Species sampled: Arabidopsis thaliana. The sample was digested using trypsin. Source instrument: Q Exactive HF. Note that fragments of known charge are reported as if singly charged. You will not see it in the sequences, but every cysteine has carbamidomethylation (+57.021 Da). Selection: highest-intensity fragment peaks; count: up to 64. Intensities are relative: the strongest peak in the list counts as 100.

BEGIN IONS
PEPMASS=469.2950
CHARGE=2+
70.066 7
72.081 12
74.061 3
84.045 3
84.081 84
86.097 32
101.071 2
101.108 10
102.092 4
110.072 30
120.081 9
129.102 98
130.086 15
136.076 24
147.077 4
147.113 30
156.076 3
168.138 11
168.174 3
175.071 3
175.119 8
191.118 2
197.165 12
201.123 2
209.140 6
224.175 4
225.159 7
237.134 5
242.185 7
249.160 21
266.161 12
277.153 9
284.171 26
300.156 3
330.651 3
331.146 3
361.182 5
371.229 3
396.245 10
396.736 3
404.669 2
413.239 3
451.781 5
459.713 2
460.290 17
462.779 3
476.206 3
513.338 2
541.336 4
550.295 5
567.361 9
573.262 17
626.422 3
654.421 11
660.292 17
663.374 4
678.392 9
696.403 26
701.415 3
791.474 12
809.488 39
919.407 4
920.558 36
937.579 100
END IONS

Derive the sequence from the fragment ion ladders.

Charge 2+ and m/z 469.2950 put the neutral mass of the precursor at 936.575 Da.

y series, reading in from the C-terminus, initial value water plus a proton (19.018):
y1 147.113: +128.095 = K
y2 284.171: +137.058 = H
y? 567.361: +283.190 = residues not identified by this step
y? 696.403: +129.042 = E
y? 809.488: +113.085 = L/I
Spacing between the final y ion and MH+: 128.09 = K

b series read N-terminus first; origin at a proton (1.007):
b2 242.185: +241.178 = tentatively K + L/I, order unknown
b3 371.229: +129.044 = E
b5 541.336: +170.107 = tentatively A + V, or G + L/I, order unknown
b6 654.421: +113.085 = L/I
b7 791.474: +137.053 = H
Final b -> MH+ less water: 128.10 = K

Together the steps give KLE[170.107]LHK, with each open stretch written as its mass. L = Leu or Ile.

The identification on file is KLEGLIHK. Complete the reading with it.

GL accounts for the 170.107 gap (calc. 170.106).
The peptide's calculated mass is 936.576 Da.

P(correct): 99%
Ions assigned: y1 (147.113), y2 (284.171), y5 (567.361), y6 (696.403), y7 (809.488), b2 (242.185), b3 (371.229), b5 (541.336), b6 (654.421), b7 (791.474), b7++ (396.245), y1-H2O (129.102), y1-NH3 (130.086), y2-H2O (266.161), y6-H2O (678.392), y7-NH3++ (396.736), b2-H2O (224.175), b2-NH3 (225.159), a1 (101.108), a5 (513.338), a6 (626.422), prec-H2O++ (460.290), prec (937.579), int LEG (300.156), int LEGL (413.239), E-H2O immonium (84.045), K-NH3 immonium (84.081), L/I immonium (86.097), H immonium (110.072)